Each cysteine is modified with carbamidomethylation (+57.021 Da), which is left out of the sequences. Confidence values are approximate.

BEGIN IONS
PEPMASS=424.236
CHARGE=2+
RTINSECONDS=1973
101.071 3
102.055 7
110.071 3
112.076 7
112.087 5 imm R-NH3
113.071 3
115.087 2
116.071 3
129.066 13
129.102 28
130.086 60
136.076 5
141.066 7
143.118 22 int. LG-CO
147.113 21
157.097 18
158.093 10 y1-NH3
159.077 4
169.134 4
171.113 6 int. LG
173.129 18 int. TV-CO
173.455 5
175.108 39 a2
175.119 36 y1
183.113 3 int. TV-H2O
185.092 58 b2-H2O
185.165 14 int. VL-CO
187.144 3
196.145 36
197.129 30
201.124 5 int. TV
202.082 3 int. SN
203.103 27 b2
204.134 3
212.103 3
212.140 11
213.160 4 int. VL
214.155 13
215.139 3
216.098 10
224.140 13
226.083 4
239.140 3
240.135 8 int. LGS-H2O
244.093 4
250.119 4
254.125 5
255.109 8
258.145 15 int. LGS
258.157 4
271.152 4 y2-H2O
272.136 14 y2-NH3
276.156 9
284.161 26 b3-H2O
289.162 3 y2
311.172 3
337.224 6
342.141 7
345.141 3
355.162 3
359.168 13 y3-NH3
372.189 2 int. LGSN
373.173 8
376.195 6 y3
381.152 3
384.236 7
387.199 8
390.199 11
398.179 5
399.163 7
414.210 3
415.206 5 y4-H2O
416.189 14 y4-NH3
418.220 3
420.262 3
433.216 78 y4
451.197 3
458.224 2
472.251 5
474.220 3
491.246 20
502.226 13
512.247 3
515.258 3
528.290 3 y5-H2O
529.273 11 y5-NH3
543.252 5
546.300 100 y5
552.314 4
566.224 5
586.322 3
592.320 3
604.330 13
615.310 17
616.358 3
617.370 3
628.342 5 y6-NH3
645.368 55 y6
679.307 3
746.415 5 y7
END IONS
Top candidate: TTVLGSNR
P(correct): 0.99
Runners-up: none
Modified residues: none; Intensity explained: 53%; Cleavages seen: 7 of 7; Species: Fusobacterium nucleatum; Neutral mass: 846.457 Da

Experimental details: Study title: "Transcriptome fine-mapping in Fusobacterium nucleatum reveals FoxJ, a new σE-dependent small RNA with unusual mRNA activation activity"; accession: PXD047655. Sample organism: Fusobacterium nucleatum subsp. nucleatum ATCC 23726. Sample details: strain: ATCC 23726; material: cells; genome: NZ_CP028109.1. Proteins were cut into peptides with trypsin. Fragment spectra were generated by HCD and measured on Orbitrap Fusion.